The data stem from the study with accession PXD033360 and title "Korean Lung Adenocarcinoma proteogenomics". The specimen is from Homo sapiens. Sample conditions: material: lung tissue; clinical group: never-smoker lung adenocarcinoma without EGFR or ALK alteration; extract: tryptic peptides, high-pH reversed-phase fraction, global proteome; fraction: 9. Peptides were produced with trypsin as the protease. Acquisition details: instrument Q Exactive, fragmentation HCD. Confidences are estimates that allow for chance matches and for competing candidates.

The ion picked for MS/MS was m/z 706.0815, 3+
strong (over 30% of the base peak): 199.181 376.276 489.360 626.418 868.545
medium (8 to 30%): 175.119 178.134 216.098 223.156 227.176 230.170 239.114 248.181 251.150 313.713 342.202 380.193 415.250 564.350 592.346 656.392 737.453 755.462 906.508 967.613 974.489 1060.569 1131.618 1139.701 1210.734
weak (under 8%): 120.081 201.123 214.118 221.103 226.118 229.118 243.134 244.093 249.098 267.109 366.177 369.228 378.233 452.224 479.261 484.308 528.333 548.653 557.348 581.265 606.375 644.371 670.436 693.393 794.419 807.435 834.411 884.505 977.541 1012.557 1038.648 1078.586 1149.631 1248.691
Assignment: LIDLHTNVATAVLEHIK(+229.16) - confident, 99%
Intensity explained: 82%; Bonds covered: 14 of 16; Observed mass: 2115.223 Da; Order not fixed by the main ion series: L4-H5
Labelled peaks: {"y1": 376.276, "y2": 489.360, "y3": 626.418, "y3++": 313.713, "y4": 755.462, "y4++": 378.233, "y5": 868.545, "y6": 967.613, "y6++": 484.308, "y7": 1038.648, "y8": 1139.701, "y9": 1210.734, "b2": 227.176, "b3": 342.202, "b5": 592.346, "b6": 693.393, "b7": 807.435, "b8": 906.508, "b9": 977.541, "b10": 1078.586, "b11": 1149.631, "b12": 1248.691, "y4-H2O": 737.453, "y4-H2O++": 369.228, "b10-H2O": 1060.569, "b11-H2O": 1131.618, "a2": 199.181, "a5": 564.350, "internal-ID-CO": 201.123, "internal-NV": 214.118, "internal-TN": 216.098, "internal-HT-H2O": 221.103, "internal-LH-CO": 223.156, "internal-ID": 229.118, "internal-HT": 239.114, "internal-LE": 243.134, "internal-EH-H2O": 249.098, "internal-LH": 251.150, "internal-EH": 267.109, "internal-DLH": 366.177, "internal-LEH": 380.193, "internal-HTNV": 452.224, "internal-IDLH": 479.261, "whole tag": 230.170}